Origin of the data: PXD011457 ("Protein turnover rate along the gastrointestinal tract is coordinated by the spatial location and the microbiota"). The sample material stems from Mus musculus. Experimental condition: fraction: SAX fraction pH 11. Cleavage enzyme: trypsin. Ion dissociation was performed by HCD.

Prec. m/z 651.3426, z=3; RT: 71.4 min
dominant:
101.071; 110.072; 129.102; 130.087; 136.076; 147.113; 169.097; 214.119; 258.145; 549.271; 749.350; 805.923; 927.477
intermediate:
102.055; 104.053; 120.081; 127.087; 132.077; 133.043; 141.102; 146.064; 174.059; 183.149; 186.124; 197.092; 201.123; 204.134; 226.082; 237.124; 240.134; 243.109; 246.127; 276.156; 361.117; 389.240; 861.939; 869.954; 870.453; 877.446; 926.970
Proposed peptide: VNQGLIRMYKAEC(+57.02)LEK, confident
Mods: carbamidomethylation on C13
Bond coverage: 9 of 15
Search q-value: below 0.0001
Species: Mus musculus
Neutral mass: 1951.006 Da
Stretches of unproven order: G4-Y9, A11-E12
Explained peaks: {"imm(Q)": 101.071, "imm(E)": 102.055, "imm(M)": 104.053, "y1-H2O": 129.102, "y1-NH3": 130.087, "imm(C(cam))": 133.043, "imm(Y)": 136.076, "y1": 147.113, "a2": 186.124, "b2-NH3": 197.092, "b2": 214.119, "int NQ": 243.109, "y2-H2O": 258.145, "y2": 276.156, "int AEC(+57.02)": 361.117, "y3": 389.240, "y4": 549.271, "y6": 749.350, "y13²⁺": 805.923, "y14²⁺": 869.954, "y14²⁺ iso1": 870.453, "y7": 877.446, "y15²⁺": 926.970, "y15²⁺ iso1": 927.477}